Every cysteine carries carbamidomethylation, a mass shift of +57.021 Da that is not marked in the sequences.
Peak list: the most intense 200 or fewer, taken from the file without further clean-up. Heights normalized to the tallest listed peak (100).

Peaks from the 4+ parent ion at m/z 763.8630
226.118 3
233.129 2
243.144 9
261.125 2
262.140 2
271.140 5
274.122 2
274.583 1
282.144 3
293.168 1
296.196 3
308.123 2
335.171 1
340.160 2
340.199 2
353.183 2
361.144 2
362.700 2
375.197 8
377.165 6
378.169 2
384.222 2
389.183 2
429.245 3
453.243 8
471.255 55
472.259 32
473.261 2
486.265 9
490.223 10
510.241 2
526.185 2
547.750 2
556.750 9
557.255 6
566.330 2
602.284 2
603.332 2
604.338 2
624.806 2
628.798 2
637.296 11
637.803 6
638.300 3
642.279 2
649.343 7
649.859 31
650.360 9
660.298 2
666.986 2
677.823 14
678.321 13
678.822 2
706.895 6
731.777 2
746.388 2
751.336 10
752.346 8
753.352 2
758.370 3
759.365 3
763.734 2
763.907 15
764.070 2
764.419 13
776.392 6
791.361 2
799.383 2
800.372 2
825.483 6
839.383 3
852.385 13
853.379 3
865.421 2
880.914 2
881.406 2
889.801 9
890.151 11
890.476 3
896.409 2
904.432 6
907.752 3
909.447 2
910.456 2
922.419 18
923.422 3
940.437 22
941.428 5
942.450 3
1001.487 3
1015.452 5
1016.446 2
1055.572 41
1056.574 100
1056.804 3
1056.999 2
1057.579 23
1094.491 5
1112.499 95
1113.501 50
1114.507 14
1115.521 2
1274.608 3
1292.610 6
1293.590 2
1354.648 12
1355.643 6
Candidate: LSLEGDHSTPPSAYGSVK(+114.04)PYTNFDAER, 99%
Modifications: a diglycine remnant of ubiquitin on K18 | Chemical formula: C133H198N36O47 | Calculated mass: 3051.4210 Da | Precursor error: +0.6 ppm | Matched intensity: 42% | Cleavages seen: 13 of 26 | Protein: Annexin A2 (Anxa2, P07356) | Residues: 11-37 | Taxon: Mus musculus | Measured neutral mass: 3051.423 Da | Order taken from the database: L1-S8, P10-A13, G15-S16, A25-R27
Ions assigned:
mz,ion
282.144,internal PPS
296.196,b3-H2O
308.123,internal YGS
353.183,internal PPSA
375.197,y3
429.245,internal SVK(+114.04)
486.265,internal GSVK(+114.04)
490.223,y4
510.241,b10-H2O++
547.750,y9-H2O++
556.750,y9++
557.255,y9++ isotope
602.284,b12-H2O++
637.296,y5
638.300,y5 isotope
677.823,y10++
678.321,y10++ isotope
678.822,y10++ 2nd isotope
751.336,y6
791.361,b16-H2O++
799.383,y13++
800.372,b16++
839.383,b8
852.385,y7
880.914,y14++
922.419,b9-H2O
923.422,b9-H2O isotope
940.437,b9
1015.452,y8
1056.999,y18++
1094.491,y9-H2O
1112.499,y9
1113.501,y9 isotope
1114.507,y9 2nd isotope
1274.608,b13-H2O
1292.610,b13
1354.648,y10
1355.643,y10 isotope

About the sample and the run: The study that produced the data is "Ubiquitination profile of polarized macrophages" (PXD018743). Sampled organism(s): Mus musculus. Sample conditions: material: macrophages; treatment: vehicle (PBS); extract: K-ε-GG ubiquitin remnant peptide enrichment. Protease for the digest: trypsin. These are HCD spectra acquired on Q Exactive.